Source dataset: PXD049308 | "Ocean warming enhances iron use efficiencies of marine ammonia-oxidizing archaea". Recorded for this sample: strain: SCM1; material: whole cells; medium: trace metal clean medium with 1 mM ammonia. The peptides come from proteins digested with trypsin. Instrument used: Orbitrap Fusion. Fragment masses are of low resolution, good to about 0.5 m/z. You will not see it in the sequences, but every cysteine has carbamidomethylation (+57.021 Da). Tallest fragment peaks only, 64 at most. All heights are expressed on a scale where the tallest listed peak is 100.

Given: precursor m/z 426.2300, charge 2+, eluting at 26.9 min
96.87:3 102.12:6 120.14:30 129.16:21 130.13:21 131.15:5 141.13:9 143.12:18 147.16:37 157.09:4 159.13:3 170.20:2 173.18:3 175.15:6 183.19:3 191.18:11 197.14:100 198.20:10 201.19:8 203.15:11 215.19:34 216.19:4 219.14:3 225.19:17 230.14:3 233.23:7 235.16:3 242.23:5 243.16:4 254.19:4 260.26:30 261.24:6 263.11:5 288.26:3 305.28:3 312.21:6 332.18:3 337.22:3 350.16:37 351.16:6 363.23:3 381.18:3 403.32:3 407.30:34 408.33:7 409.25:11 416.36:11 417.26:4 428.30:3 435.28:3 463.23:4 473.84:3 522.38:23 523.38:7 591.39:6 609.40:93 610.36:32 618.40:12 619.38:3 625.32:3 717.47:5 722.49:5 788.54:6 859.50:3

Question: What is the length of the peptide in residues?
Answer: Number of residues: 7.

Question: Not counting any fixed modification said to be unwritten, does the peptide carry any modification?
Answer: No reportable modification.

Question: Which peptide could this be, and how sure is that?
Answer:
  ELSDFLK (0.99)

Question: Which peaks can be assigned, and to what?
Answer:
| m/z | ion |
|---|---|
| 102.12 | a1 |
| 120.14 | imm(F) |
| 129.16 | y1-H2O |
| 130.13 | y1-NH3 |
| 147.16 | y1 |
| 215.19 | a2 |
| 225.19 | b2-H2O |
| 242.23 | y2-H2O |
| 260.26 | y2 |
| 312.21 | b3-H2O |
| 407.30 | y3 |
| 408.33 | y3 13C |
| 522.38 | y4 |
| 523.38 | y4 13C |
| 591.39 | y5-H2O |
| 609.40 | y5 |
| 610.36 | y5 13C |
| 722.49 | y6 |

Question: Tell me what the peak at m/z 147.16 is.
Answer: mz=147.16; ion=y1; description=the last residue (K), charge 1+